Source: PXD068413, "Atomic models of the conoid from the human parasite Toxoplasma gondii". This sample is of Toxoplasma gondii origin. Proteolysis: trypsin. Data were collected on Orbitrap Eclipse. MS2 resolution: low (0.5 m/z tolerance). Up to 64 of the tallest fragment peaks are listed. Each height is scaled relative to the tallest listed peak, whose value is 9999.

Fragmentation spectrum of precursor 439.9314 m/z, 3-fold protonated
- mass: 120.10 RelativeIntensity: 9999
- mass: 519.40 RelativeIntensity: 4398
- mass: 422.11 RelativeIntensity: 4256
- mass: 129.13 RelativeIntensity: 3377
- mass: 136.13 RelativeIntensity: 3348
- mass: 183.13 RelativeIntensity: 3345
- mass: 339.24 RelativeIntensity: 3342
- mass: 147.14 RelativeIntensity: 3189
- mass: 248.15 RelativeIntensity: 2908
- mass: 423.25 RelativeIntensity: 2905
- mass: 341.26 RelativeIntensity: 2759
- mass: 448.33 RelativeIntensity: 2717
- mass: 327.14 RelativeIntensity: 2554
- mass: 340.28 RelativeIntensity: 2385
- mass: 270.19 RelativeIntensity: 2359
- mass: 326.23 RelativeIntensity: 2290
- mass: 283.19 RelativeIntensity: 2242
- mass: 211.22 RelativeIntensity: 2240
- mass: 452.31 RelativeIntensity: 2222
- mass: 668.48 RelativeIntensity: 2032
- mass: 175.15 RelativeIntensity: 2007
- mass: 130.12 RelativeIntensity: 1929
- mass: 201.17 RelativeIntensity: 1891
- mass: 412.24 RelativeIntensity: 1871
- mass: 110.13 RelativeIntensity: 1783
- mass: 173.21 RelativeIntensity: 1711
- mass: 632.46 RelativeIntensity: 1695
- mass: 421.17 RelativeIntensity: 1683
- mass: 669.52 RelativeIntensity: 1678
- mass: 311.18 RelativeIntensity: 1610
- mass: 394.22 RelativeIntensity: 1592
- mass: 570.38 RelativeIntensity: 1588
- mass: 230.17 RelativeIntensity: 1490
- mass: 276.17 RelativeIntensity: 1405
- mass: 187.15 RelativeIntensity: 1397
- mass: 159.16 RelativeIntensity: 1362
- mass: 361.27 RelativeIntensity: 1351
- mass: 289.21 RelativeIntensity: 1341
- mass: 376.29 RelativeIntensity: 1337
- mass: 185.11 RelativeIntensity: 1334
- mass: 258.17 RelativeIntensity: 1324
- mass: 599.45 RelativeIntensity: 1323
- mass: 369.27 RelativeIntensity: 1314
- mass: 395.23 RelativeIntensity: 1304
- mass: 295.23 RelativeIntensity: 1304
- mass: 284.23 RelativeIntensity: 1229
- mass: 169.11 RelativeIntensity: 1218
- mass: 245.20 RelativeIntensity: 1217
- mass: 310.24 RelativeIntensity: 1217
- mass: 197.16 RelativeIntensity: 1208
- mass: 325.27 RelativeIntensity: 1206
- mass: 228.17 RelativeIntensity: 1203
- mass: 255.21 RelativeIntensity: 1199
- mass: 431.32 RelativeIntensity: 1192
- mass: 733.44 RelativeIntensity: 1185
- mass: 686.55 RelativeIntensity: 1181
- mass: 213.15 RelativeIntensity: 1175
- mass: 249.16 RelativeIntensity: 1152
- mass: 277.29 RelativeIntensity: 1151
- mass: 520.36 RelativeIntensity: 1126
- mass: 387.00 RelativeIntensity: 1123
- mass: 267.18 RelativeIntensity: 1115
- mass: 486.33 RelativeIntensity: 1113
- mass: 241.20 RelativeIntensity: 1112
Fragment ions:
| m/z | ion |
|---|---|
| 147.14 | y_1 +K |
| 248.15 | y_2 +T |
| 361.27 | y_3 +L |
| 448.33 | y_4 +S |
| 519.40 | y_5 +A |
| 632.46 | y_6 +L |
| 211.22 | b_2 +LP |
| 452.31 | b_4 +LQ |
| 599.45 | b_5 +F |
| 129.13 | y_1-H2O |
| 230.17 | y_2-H2O |
| 431.32 | y_4-NH3 |
| 183.13 | a_2 |
| 120.10 | immonium F |
| 520.36 | y_5 13C |
Call: LPLQFSLASLTK (prob. 0.99)
Modified residues: none
Theoretical neutral mass: 1316.7704 Da
Explained intensity: 34%
Bond coverage: 9 of 11
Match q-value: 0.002
Source protein: Cytochrome p450 superfamily protein (TGME49_315770, S8EQL7)
Protein positions: 116-127
Taxon: Toxoplasma gondii
Measured neutral mass: 1316.772 Da